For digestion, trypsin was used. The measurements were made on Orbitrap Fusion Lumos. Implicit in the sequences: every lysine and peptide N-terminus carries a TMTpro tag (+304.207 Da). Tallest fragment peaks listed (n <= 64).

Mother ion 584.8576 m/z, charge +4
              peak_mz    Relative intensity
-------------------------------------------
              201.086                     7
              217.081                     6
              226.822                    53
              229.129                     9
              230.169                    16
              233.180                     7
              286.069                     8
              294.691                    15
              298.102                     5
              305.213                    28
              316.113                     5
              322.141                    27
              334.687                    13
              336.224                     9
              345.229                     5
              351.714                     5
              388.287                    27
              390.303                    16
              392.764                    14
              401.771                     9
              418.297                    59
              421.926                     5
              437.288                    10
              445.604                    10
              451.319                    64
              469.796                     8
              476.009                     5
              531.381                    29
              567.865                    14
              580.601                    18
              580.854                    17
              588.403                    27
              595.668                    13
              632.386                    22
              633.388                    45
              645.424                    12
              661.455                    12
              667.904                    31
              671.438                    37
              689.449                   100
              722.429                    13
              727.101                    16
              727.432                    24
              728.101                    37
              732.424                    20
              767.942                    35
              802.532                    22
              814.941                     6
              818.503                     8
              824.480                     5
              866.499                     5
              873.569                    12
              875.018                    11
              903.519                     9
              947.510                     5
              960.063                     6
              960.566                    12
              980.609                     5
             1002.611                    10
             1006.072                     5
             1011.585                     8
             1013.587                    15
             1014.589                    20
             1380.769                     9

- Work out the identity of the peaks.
  201.086 = int. AE | 294.691 = y2++ | 305.213 = intact tag | 351.714 = y3++ | 390.303 = a1 | 418.297 = b1 | 421.926 = y5+++ | 445.604 = y6+++ | 451.319 = y1 | 531.381 = b2 | 567.865 = y4++ | 580.601 = parent-NH3++++ | 580.854 = parent-NH3++++ isotope | 588.403 = b3 | 632.386 = y5++ | 633.388 = int. AEK | 661.455 = a4 | 667.904 = y6++ | 671.438 = b4-H2O | 689.449 = b4 | 732.424 = y7++ | 767.942 = y8++ | 802.532 = b5 | 824.480 = y9++ | 866.499 = b11-NH3++ | 873.569 = b6 | 875.018 = b11++ | 903.519 = y11++ | 960.063 = y12++ | 960.566 = y12++ isotope | 1002.611 = b7

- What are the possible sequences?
  ILGTIAEAEKNHK - 0.99

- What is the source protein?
  L-glutamate gamma-semialdehyde dehydrogenase (putA, Q6MNK1), residues 829 to 841.

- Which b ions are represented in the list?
  b1, b2, b3, b4, b5, b6, b7 and b11.

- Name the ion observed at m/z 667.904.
  Ion y6++ is the peak at m/z 667.904: the last 6 residues (AEKNHK), charge 2+.